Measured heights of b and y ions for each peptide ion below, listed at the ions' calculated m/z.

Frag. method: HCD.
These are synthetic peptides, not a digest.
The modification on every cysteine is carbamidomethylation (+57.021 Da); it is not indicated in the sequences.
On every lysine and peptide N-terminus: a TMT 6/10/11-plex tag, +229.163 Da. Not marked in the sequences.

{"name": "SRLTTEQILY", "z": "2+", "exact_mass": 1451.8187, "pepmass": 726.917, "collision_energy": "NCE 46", "mz_array": [182.081, 295.165, 317.202, 394.745, 459.266, 473.303, 523.296, 687.435, 788.483, 917.525, 1045.584], "intensity_array": [14, 7, 8, 8, 78, 16, 49, 5, 10, 100, 37], "ann": ["y1", "y2", "b1", "b5^2+", "b6^2+", "b2", "b7^2+", "b4", "b5", "b6", "b7"]}

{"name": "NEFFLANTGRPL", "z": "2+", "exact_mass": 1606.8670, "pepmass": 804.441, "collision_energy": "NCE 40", "mz_array": [132.102, 229.155, 344.213, 442.277, 473.256, 543.325, 620.324, 657.368, 690.367, 728.405, 767.393, 841.489, 880.477, 951.514, 988.557, 1065.557, 1135.626, 1223.626, 1264.668], "intensity_array": [4, 85, 43, 8, 76, 9, 80, 6, 22, 18, 100, 15, 48, 32, 15, 10, 23, 7, 9], "ann": ["y1", "y2", "b1", "y4", "b2", "y5", "b3", "y6", "b10^2+", "y7", "b4", "y8", "b5", "b6", "y9", "b7", "y10", "b9", "y11"]}

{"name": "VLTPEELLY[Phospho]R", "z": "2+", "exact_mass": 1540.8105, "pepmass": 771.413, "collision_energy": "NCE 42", "mz_array": [175.119, 329.239, 418.149, 442.323, 500.231, 531.233, 543.370, 644.317, 769.466, 773.359, 898.508, 902.402, 999.455, 1011.592, 1100.502, 1124.676, 1213.586, 1367.706], "intensity_array": [55, 100, 12, 58, 1, 10, 58, 27, 19, 11, 34, 3, 34, 11, 8, 2, 13, 5], "ann": ["y1", "b1", "y2", "b2", "y7^2+", "y3", "b3", "y4", "b5", "y5", "b6", "y6", "y7", "b7", "y8", "b8", "y9", "b9"]}

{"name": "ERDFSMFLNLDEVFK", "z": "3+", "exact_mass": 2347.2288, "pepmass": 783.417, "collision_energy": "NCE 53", "mz_array": [258.161, 315.674, 359.213, 376.276, 389.208, 432.724, 498.245, 515.314, 523.344, 571.779, 622.413, 628.321, 630.341, 685.342, 751.455, 777.409, 864.441, 866.482, 995.482, 1142.550], "intensity_array": [14, 80, 32, 100, 11, 47, 20, 18, 68, 14, 11, 4, 16, 3, 8, 8, 16, 4, 11, 7], "ann": ["b2^2+", "b3^2+", "b1", "y1", "b4^2+", "b5^2+", "b6^2+", "b2", "y2", "b7^2+", "y3", "b8^2+", "b3", "b9^2+", "y4", "b4", "b5", "y5", "b6", "b7"]}

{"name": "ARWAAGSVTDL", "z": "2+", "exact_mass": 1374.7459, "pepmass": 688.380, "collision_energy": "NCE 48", "mz_array": [132.102, 247.129, 301.207, 348.177, 393.235, 421.745, 457.308, 465.261, 514.796, 565.319, 622.833, 643.388, 714.425, 785.462, 842.483, 929.515], "intensity_array": [100, 98, 93, 5, 37, 79, 91, 98, 9, 5, 7, 16, 26, 21, 51, 53], "ann": ["y1", "y2", "b1", "y3", "b5^2+", "b6^2+", "b2", "b7^2+", "b8^2+", "b9^2+", "b10^2+", "b3", "b4", "b5", "b6", "b7"]}

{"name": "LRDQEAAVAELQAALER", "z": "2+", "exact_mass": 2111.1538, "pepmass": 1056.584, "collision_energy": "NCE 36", "mz_array": [175.119, 304.162, 343.254, 417.246, 488.283, 499.355, 556.817, 559.320, 592.335, 614.382, 656.857, 687.378, 713.399, 742.441, 777.428, 800.462, 812.946, 848.465, 871.484, 905.007, 942.521, 969.528, 1000.542, 1013.558, 1099.611, 1112.626, 1170.648, 1183.663, 1241.685, 1312.706, 1370.727, 1425.790, 1498.786, 1613.813, 1938.049], "intensity_array": [100, 7, 21, 7, 7, 29, 7, 14, 14, 50, 57, 7, 29, 7, 43, 43, 36, 29, 29, 14, 7, 21, 14, 21, 14, 14, 14, 14, 36, 36, 7, 7, 36, 14, 7], "ann": ["y1", "y2", "b1", "y3", "y4", "b2", "b8^2+", "y5", "b9^2+", "b3", "b10^2+", "y6", "b11^2+", "b4", "b12^2+", "y7", "b13^2+", "b14^2+", "b5", "b15^2+", "b6", "b16^2+", "y9", "b7", "y10", "b8", "y11", "b9", "y12", "b10", "y13", "b11", "y14", "y15", "b16"]}

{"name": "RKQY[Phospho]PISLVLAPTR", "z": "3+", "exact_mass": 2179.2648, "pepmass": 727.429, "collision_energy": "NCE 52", "mz_array": [175.119, 276.167, 372.268, 373.219, 386.271, 436.298, 444.257, 557.341, 557.812, 606.339, 656.409, 662.881, 706.397, 743.529, 769.493, 812.473, 856.525, 969.609, 1066.662, 1211.670], "intensity_array": [100, 6, 9, 35, 35, 14, 26, 18, 11, 4, 12, 7, 5, 2, 5, 2, 11, 2, 11, 2], "ann": ["y1", "y2", "b2^2+", "y3", "b1", "b3^2+", "y4", "y5", "b4^2+", "b5^2+", "y6", "b6^2+", "b7^2+", "b2", "y7", "b9^2+", "y8", "y9", "y10", "b5"]}

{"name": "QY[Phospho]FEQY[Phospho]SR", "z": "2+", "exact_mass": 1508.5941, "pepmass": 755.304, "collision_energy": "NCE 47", "mz_array": [175.119, 262.151, 358.229, 505.181, 601.258, 633.239, 748.327, 877.369, 909.350, 1005.428], "intensity_array": [84, 31, 100, 12, 56, 10, 27, 23, 5, 6], "ann": ["y1", "y2", "b1", "y3", "b2", "y4", "b3", "b4", "y6", "b5"]}